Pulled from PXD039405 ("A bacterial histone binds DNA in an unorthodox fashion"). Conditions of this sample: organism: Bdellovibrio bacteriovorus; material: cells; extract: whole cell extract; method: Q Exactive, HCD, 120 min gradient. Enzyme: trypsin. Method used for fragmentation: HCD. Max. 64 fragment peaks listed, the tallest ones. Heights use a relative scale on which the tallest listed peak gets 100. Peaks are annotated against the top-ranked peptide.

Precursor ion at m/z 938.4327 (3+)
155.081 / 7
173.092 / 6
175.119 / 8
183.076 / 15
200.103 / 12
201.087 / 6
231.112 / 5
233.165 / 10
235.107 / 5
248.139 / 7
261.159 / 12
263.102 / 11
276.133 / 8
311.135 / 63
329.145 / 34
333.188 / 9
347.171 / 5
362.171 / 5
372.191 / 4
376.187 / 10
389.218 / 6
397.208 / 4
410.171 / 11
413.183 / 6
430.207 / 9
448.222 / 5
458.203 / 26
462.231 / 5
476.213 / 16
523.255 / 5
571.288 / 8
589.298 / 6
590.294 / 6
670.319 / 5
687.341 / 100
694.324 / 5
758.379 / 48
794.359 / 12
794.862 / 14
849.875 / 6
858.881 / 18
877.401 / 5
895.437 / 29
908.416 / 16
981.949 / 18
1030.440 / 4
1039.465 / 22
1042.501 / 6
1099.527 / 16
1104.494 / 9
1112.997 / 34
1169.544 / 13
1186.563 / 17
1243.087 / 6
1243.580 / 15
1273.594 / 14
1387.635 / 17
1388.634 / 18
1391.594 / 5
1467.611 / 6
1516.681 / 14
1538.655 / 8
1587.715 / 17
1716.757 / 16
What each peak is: 175.12 = y_1, 333.19 = y_3, 462.23 = y_4, 590.29 = y_5, 687.34 = y_6, 758.38 = y_7, 895.44 = y_8, 448.22 = y_8(2+), 1042.50 = y_9, 1099.53 = y_10, 1186.56 = y_11, 1273.59 = y_12, 1387.64 = y_13, 694.32 = y_13(2+), 1516.68 = y_14, 1587.72 = y_15, 794.36 = y_15(2+), 1716.76 = y_16, 858.88 = y_16(2+), 908.42 = y_17(2+), 981.95 = y_18(2+), 1039.47 = y_19(2+), 1113.00 = y_20(2+), 1169.54 = y_21(2+), 201.09 = b_2, 329.15 = b_3, 476.21 = b_4, 589.30 = b_5, 670.32 = y_6-NH3, 849.88 = y_16-H2O(2+), 1104.49 = y_20-NH3(2+), 183.08 = b_2-H2O, 311.14 = b_3-H2O, 458.20 = b_4-H2O, 571.29 = b_5-H2O, 173.09 = a_2, 200.10 = internal AQ, 233.17 = internal FL-CO, 235.11 = internal FD-CO, 248.14 = internal QF-CO, 261.16 = internal FL, 263.10 = internal FD, 276.13 = internal QF, 347.17 = internal AQF, 362.17 = internal DFV, 376.19 = internal LFD, 389.22 = internal QFL, 410.17 = internal FDF, 523.26 = internal FLFD, 794.86 = y_15(2+) M+1, 1388.63 = y_13 M+1
Top hit: EAQFLFDFVEAENSSGFHAPQESAR
Conf.: high, 99%
PTMs: none
Formula: C125H177N33O42
Monoisotopic mass: 2812.2729 Da
Error: +1.2 ppm
Bonds covered: 22 of 24
Precursor neutral mass: 2812.276 Da